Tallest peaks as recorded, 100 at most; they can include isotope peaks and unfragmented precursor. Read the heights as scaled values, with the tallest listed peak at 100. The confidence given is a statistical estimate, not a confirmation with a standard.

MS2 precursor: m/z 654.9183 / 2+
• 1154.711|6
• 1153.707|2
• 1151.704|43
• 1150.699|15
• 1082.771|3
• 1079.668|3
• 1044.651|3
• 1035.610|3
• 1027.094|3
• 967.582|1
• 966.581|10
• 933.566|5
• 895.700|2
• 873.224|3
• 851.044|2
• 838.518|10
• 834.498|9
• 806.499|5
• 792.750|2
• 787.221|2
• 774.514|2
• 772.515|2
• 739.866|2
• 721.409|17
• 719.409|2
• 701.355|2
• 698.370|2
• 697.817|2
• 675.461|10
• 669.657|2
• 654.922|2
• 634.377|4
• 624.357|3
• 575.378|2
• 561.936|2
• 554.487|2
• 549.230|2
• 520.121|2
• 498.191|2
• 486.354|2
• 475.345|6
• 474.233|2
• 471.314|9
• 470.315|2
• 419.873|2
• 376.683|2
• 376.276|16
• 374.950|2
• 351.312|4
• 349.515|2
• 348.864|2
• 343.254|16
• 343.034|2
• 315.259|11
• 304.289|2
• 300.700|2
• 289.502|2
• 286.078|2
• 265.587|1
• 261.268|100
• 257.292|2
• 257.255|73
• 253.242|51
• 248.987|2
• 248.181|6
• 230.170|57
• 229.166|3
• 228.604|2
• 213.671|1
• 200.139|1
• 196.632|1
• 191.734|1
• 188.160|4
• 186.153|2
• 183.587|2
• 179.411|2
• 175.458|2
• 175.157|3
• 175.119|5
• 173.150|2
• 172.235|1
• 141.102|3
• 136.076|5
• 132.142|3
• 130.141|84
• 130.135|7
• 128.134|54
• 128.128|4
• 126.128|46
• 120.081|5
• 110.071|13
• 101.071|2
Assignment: [TMT6plex]-LQYSLVK[TMT6plex]
ID confidence: 99%
Next best: none
PTMs: a TMT 6/10/11-plex tag on the N-terminus and a TMT 6/10/11-plex tag on K7; Calculated mass: 1307.8219 Da; Share of listed intensity explained: 47%; Protein match: Methionine synthase (MGAL_10B090040, A0A8B6H6W0); Position in protein: 644-650; Stretches of unproven order: none
Fragment ions:
- Imm-Q, 101.071
- tag reporter, 126.128
- tag reporter, 128.128
- tag reporter, 128.134
- tag reporter, 130.135
- tag reporter, 130.141
- Imm-Y, 136.076
- whole tag, 230.170
- a1, 315.259
- b1, 343.254
- y1, 376.276
- b2, 471.314
- y2, 475.345
- b3, 634.377
- p^2, 654.922
- y4, 675.461
- b4, 721.409
- a5, 806.499
- b5, 834.498
- y5, 838.518
- b6, 933.566
- y6, 966.581
- y6 iso1, 967.582

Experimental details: The sample originates from Mytilus galloprovincialis. Recorded for this sample: run type: fraction series; material: gills; mixed conditions: control, solvent control (acetone) and TDCPP 10 µg/L at 7 and 28 days; extract: high pH reversed-phase peptide fraction; fraction: fraction 7. Digestion: trypsin. Spectra from LTQ Orbitrap Elite.